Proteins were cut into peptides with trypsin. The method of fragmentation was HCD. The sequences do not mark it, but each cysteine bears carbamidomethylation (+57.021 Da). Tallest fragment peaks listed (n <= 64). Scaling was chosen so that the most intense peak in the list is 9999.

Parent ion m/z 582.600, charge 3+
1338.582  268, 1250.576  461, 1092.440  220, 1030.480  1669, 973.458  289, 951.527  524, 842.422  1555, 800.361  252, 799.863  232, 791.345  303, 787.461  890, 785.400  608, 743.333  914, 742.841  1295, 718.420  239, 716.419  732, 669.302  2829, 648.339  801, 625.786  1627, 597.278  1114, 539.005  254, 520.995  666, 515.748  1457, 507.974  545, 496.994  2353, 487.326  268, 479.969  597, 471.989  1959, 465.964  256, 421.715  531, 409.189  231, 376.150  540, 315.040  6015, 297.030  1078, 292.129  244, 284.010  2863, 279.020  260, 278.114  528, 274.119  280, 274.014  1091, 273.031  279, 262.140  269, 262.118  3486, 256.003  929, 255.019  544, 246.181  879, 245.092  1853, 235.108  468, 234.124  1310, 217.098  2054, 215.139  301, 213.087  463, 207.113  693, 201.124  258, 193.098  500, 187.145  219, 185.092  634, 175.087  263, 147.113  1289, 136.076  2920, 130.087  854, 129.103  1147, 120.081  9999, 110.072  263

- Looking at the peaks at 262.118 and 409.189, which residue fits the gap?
  Spacing 147.071 -> phenylalanine (F), residue mass 147.068.

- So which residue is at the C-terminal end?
  Lysine, K.

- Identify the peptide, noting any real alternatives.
  FNFSGYGMGHCLQ(+0.98)VK
Estimated confidence: confident, 99%
Could also be: n/a

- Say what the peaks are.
  110.072 Imm-H, 120.081 Imm-F, 129.103 y(1)-H2O+, 130.087 y(1)-NH3+, 136.076 Imm-Y, 147.113 y(1)+, 207.113 int(FS-CO), 217.098 int(FS-H2O), 234.124 a(2)+, 235.108 int(FS), 245.092 b(2)-NH3+, 246.181 y(2)+, 262.118 b(2)+, 274.119 int(FSG-H2O), 278.114 int(GYG), 292.129 int(FSG), 409.189 b(3)+, 421.715 y(7)++, 515.748 y(9)++, 597.278 y(10)++, 625.786 y(11)++, 648.339 y(5)+, 669.302 y(12)++, 742.841 y(13)++, 785.400 y(6)+, 791.345 b(14)-H2O++, 799.863 y(14)++, 800.361 y(14)++ iso1, 842.422 y(7)+, 973.458 y(8)+, 1030.480 y(9)+, 1250.576 y(11)+

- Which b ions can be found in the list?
  b2 and b3.

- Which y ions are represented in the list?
  y1, y2, y5, y6, y7, y8, y9, y10, y11, y12, y13 and y14.

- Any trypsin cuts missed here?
  No missed sites.

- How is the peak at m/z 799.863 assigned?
  That peak, m/z 799.863, is y(14)++: the last 14 residues (NFSGYGMGHCLQVK), charge 2+.